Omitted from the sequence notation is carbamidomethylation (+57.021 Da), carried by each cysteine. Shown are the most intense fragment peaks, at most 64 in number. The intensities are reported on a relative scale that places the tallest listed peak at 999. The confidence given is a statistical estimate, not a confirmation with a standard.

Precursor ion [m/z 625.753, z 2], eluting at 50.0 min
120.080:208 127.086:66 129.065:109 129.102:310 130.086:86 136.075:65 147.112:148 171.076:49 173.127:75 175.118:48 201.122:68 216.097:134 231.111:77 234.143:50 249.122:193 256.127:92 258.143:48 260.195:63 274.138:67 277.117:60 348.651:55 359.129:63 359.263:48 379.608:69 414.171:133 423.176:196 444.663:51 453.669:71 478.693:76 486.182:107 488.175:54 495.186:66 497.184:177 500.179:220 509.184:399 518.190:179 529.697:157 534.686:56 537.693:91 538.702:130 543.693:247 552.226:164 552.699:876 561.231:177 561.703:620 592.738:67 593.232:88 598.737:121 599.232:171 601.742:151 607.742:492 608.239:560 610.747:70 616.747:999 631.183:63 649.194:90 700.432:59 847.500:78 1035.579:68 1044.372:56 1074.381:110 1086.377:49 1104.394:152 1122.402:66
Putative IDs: {"EFEMSNLQSK and a calcium ion in place of two protons (+37.947 Da), position not fixed by the fragments": 0.30, "something else": 0.70}
Measured neutral mass: 1249.491 Da
Annotated peaks:
147.112	y(1)
234.143	y(2)
561.231	y(9)++
277.117	b(2)
1104.394	b(9)
129.102	y(1)-H2O
130.086	y(1)-NH3
478.693	y(8)-H2O++
552.226	y(9)-H2O++
1086.377	b(9)-H2O
249.122	a(2)
616.747	parent-H2O++
120.080	imm. F

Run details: Source species: Mus musculus. Sample conditions: strain: C57BL/6J; material: quadriceps muscle; extract: multiplexed kinase inhibitor bead enrichment. Cleaved with trypsin. Measured on Q Exactive HF (HCD).